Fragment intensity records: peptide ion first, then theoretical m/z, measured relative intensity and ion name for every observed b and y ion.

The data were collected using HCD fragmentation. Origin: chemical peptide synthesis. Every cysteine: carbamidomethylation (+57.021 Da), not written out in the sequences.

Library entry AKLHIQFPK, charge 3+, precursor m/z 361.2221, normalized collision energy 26
147.1128 31.0 y1
200.1394 9.0 b2
225.6448 10.0 b4++
244.1656 81.0 y2
282.1868 3.0 b5++
313.2234 2.0 b3
316.6920 6.0 y5++
346.2161 21.0 b6++
385.2214 100.0 y6++
391.2340 36.0 y3
419.7503 17.0 b7++
441.7634 78.0 y7++
450.2823 45.0 b4
468.2767 2.0 b8++
505.8109 46.0 y8++
519.2925 29.0 y4
563.3664 8.0 b5
632.3766 55.0 y5
691.4250 10.0 b6
769.4355 19.0 y6
838.4934 9.0 b7
882.5196 7.0 y7

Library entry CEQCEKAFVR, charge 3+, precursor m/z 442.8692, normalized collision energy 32
175.1190 38.0 y1
211.1315 2.0 y3++
274.1874 21.0 y2
290.0805 21.0 b2
310.6976 8.0 y5++
375.2189 4.0 y6++
418.1391 8.0 b3
421.2558 58.0 y3
455.2342 33.0 y7++
492.2929 100.0 y4
519.2635 10.0 y8++
578.1697 2.0 b4
583.7848 13.0 y9++
620.3879 31.0 y5
749.4304 18.0 y6
909.4611 16.0 y7

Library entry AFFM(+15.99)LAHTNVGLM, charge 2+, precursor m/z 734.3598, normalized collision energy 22
150.0583 32.0 y1
219.1128 5.0 b2
263.1424 24.0 y2
320.1638 20.0 y3
366.1812 3.0 b3
419.2323 7.0 y4
513.2166 3.0 b4
525.2473 16.0 b9++
574.7815 25.0 b10++
603.2922 100.0 b11++
625.3070 7.0 y11++
626.3007 4.0 b5
634.3229 1.0 y6
659.8343 31.0 b12++
697.3378 3.0 b6
771.3818 3.0 y7
834.3967 3.0 b7
842.4189 4.0 y8
935.4444 2.0 b8
955.5030 3.0 y9
1049.4873 14.0 b9
1102.5383 3.0 y10
1148.5558 35.0 b10
1205.5771 54.0 b11
1249.6068 2.0 y11
1318.6613 9.0 b12

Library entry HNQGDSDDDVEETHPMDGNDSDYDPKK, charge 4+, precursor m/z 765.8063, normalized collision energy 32
147.1128 8.0 y1
186.6339 2.0 y3++
252.1091 26.0 b2
275.2078 6.0 y2
276.6117 2.0 b5++
320.1277 3.0 b6++
325.6790 3.0 y5++
372.2605 100.0 y3
380.1677 11.0 b3
426.7085 5.0 y7++
437.1891 10.0 b4
484.2220 4.0 y8++
487.2875 7.0 y4
492.6681 3.0 b9++
552.2161 37.0 b5
606.7236 3.0 b11++
639.2481 16.0 b6
650.3508 19.0 y5
741.3143 9.0 y13++
754.2751 19.0 b7
765.3777 41.0 y6
809.8438 6.0 y14++
852.4098 18.0 y7
860.3676 4.0 y15++
869.3020 18.0 b8
924.8889 5.0 y16++
961.8583 3.0 b17++
984.3290 84.0 b9
989.4102 25.0 y17++
1038.9443 6.0 y18++
1047.3905 5.0 b19++
1083.3973 11.0 b10
1096.4579 7.0 y19++
1104.9039 4.0 b20++
1138.5011 5.0 y10
1205.9335 2.0 b22++
1212.4399 5.0 b11
1253.5281 2.0 y11
1341.4825 2.0 b12
1384.5685 2.0 y12
1442.5303 3.0 b13
1481.6213 19.0 y13

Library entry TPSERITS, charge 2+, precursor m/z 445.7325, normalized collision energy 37
106.0499 4.0 y1
199.1077 5.0 b2
207.0975 4.0 y2
286.1397 2.0 b3
342.6874 6.0 b6++
395.2087 14.0 y7++
476.2827 9.0 y4
571.2834 2.0 b5
605.3253 20.0 y5
684.3675 3.0 b6
692.3574 100.0 y6
789.4101 19.0 y7

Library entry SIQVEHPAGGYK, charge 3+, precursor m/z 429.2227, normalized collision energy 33
147.1128 23.0 y1
201.1234 21.0 b2
296.6581 8.0 y6++
310.1761 7.0 y2
329.1819 3.0 b3
365.1876 16.0 y7++
367.1976 4.0 y3
424.2191 17.0 y4
429.7089 3.0 y8++
479.2431 6.0 y9++
495.2562 16.0 y5
543.2723 2.0 y10++
592.3090 100.0 y6
729.3679 10.0 y7
858.4105 13.0 y8
957.4789 2.0 y9

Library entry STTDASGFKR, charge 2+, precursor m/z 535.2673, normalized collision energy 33
175.1190 20.0 y1
189.0870 42.0 b2
297.6715 4.0 y5++
303.2139 5.0 y2
333.1901 16.0 y6++
390.7036 12.0 y7++
405.1616 9.0 b4
441.2274 50.0 y8++
448.2114 1.0 b9++
450.2823 5.0 y3
476.1987 2.0 b5
491.7513 17.0 y9++
507.3038 31.0 y4
594.3358 70.0 y5
665.3729 74.0 y6
780.3999 77.0 y7
881.4476 100.0 y8
982.4952 3.0 y9

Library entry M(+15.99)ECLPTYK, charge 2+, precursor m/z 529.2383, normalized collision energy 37
147.1128 33.0 y1
277.0853 18.0 b2
310.1761 48.0 y2
311.1840 5.0 y5++
411.2238 21.0 y3
437.1159 24.0 b3
508.2766 100.0 y4
550.2000 2.0 b4
621.3607 20.0 y5
781.3913 20.0 y6
910.4339 7.0 y7

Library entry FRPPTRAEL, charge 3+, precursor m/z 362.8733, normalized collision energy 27
132.1019 27.0 y1
304.1768 48.0 b2
343.6952 2.0 y6++
378.2192 25.0 b6++
392.2216 8.0 y7++
401.2296 22.0 b3
413.7378 17.0 b7++
470.2722 31.0 y8++
478.2591 100.0 b8++
488.2827 12.0 y4
589.3304 17.0 y5
599.3300 6.0 b5
686.3832 17.0 y6
783.4359 2.0 y7

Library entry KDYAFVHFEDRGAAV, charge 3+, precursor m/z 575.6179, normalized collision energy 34
118.0863 18.0 y1
189.1234 8.0 y2
244.1292 10.0 b2
407.1925 6.0 b3
431.2163 9.0 b7++
473.2831 16.0 y5
478.2296 6.0 b4
501.2436 78.0 y9++
504.7505 1.0 b8++
550.7778 12.0 y10++
588.3100 20.0 y6
624.3120 14.0 y11++
625.2980 13.0 b5
659.8306 17.0 y12++
717.3526 44.0 y7
724.3665 23.0 b6
741.3622 20.0 y13++
768.8651 2.0 b13++
798.8757 32.0 y14++
804.3837 3.0 b14++
861.4254 3.0 b7
864.4210 100.0 y8
1001.4799 57.0 y9
1100.5483 15.0 y10
1247.6167 6.0 y11
1318.6538 2.0 y12

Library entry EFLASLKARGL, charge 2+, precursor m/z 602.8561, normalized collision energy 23
132.1019 2.0 y1
277.1183 80.0 b2
345.2245 11.0 y3
372.7400 10.0 y7++
390.2024 44.0 b3
408.2585 40.0 y8++
416.2616 48.0 y4
461.2395 19.0 b4
464.8005 100.0 y9++
508.7980 30.0 b9++
537.3087 21.0 b10++
538.3348 54.0 y10++
544.3566 53.0 y5
548.2715 11.0 b5
657.4406 41.0 y6
661.3555 7.0 b6
744.4727 82.0 y7
789.4505 3.0 b7
815.5098 74.0 y8
860.4876 5.0 b8
928.5938 31.0 y9

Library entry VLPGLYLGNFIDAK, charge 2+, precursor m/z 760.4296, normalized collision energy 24
213.1598 3.0 b2
218.1499 3.0 y2
333.1768 1.0 y3
480.3181 2.0 b5
643.3813 2.0 b6
654.3533 100.0 y12++
710.8954 3.0 y13++
756.4655 1.0 b7
764.3937 6.0 y7
877.4778 4.0 y8
1040.5411 6.0 y9
1210.6466 2.0 y11
1307.6995 7.0 y12